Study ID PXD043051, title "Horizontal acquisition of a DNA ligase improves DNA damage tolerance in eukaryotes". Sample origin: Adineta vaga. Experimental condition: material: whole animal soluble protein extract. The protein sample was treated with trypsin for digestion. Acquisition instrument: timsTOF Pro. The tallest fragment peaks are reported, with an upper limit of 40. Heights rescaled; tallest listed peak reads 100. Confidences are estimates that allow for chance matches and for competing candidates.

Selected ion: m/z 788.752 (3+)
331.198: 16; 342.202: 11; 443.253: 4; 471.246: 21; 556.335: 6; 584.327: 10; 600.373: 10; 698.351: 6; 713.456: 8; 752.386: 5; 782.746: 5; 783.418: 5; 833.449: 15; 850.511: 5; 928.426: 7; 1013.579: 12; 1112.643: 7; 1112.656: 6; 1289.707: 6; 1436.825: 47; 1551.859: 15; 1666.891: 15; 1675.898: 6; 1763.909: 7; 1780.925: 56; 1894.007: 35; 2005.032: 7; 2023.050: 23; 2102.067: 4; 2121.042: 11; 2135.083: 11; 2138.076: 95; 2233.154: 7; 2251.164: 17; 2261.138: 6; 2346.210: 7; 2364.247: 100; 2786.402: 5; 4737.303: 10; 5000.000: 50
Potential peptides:
  LLDEIDNDPNIVYHIGLVPSK, very likely
  LLDELDNDPNLVYHIGLVPSK, long shot
Leucine and isoleucine cannot be told apart here.
Modifications: none | Molecular formula: C107H170N26O34 | Precursor neutral mass: 2363.234 Da
Explained peaks, assuming the first: 331.20 y(3), 342.20 b(3), 443.25 a(4), 471.25 b(4), 556.34 a(5), 584.33 b(5), 600.37 y(6), 713.46 y(7), 782.75 precursor-18(3+), 833.45 y(15)(2+), 850.51 y(8), 928.43 b(8), 1013.58 y(9), 1112.64 y(10), 1436.83 y(13), 1551.86 y(14), 1763.91 y(16)-17, 1780.93 y(16), 1894.01 y(17), 2005.03 y(18)-18, 2023.05 y(18), 2121.04 y(19)-17, 2138.08 y(19), 2233.15 y(20)-18, 2251.16 y(20), 2364.25 precursor